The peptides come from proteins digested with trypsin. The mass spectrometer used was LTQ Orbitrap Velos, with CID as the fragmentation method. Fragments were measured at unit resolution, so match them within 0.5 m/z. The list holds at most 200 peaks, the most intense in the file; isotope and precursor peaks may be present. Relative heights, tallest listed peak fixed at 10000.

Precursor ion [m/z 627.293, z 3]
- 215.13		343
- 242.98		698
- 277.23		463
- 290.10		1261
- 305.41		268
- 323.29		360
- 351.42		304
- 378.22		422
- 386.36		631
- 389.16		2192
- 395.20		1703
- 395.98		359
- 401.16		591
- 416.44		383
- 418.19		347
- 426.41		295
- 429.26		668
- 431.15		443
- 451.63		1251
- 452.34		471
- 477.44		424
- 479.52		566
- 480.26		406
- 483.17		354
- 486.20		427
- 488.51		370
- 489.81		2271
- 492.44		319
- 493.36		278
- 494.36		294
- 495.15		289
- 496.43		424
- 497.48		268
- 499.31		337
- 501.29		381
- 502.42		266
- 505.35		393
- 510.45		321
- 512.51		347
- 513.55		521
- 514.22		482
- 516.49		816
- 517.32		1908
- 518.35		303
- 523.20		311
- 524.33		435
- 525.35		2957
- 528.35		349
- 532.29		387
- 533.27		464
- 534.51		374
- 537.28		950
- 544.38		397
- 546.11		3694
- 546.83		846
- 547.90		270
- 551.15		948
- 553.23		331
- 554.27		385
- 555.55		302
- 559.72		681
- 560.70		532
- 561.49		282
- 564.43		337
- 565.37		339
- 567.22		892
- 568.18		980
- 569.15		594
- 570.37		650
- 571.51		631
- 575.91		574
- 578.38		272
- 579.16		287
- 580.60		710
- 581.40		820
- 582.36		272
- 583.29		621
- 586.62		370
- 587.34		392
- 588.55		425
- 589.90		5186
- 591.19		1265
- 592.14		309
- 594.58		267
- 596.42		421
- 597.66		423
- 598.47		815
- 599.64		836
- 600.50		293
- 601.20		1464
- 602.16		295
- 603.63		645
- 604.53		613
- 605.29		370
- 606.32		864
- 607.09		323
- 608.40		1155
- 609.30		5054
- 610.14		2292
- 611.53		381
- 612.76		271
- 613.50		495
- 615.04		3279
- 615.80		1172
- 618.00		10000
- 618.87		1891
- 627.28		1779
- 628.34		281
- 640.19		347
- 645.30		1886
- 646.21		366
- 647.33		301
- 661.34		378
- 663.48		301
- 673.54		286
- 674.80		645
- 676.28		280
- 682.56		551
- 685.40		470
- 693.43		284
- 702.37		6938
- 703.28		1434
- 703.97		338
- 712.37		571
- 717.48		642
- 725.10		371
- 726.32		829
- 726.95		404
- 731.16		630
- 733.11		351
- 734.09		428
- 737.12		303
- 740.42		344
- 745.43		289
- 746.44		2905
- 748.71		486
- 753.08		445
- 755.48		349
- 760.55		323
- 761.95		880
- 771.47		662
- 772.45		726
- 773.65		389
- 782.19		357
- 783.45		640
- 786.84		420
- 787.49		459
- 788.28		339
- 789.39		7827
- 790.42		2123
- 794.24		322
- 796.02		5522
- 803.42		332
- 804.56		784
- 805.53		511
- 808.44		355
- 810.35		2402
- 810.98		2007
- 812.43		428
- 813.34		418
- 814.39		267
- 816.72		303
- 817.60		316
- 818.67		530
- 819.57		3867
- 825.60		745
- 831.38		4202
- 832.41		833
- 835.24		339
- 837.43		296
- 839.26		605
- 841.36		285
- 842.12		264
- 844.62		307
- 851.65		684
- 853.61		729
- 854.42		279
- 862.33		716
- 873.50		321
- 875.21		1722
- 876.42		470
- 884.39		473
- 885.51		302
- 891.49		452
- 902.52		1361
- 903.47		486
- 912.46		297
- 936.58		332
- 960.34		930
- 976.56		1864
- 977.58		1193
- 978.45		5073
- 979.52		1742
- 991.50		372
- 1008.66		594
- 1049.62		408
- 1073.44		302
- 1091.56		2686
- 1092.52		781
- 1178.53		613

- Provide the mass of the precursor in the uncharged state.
  First m/z − 1.00728, then × 3: 1878.857 Da.

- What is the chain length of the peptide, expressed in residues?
  Number of residues: 17.

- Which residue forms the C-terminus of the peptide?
  Arginine, i.e. R.

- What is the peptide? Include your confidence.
  1. IEDAGDTEFLSGQQVDR (0.99)

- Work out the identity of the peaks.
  [(290.10, "y2"), (389.16, "y3"), (395.20, "y7²⁺"), (429.26, "b4"), (451.63, "y8²⁺"), (489.81, "b9²⁺"), (516.49, "y9-H2O²⁺"), (517.32, "y4"), (518.35, "y4 iso1"), (525.35, "y9²⁺"), (537.28, "b10-H2O²⁺"), (546.11, "b10²⁺"), (589.90, "b11²⁺ or y10²⁺"), (601.20, "b6"), (602.16, "b6 iso1"), (609.30, "b12-H2O²⁺"), (645.30, "y5"), (646.21, "y5 iso1"), (702.37, "y6 or b7"), (726.32, "y13²⁺"), (746.44, "b14²⁺"), (761.95, "y14²⁺"), (789.39, "y7"), (790.42, "y7 iso1"), (796.02, "b15²⁺"), (819.57, "y15²⁺"), (831.38, "b8"), (832.41, "b8 iso1"), (902.52, "y8"), (903.47, "y8 iso1"), (978.45, "b9"), (979.52, "b9 iso1"), (1049.62, "y9"), (1091.56, "b10"), (1092.52, "b10 iso1")]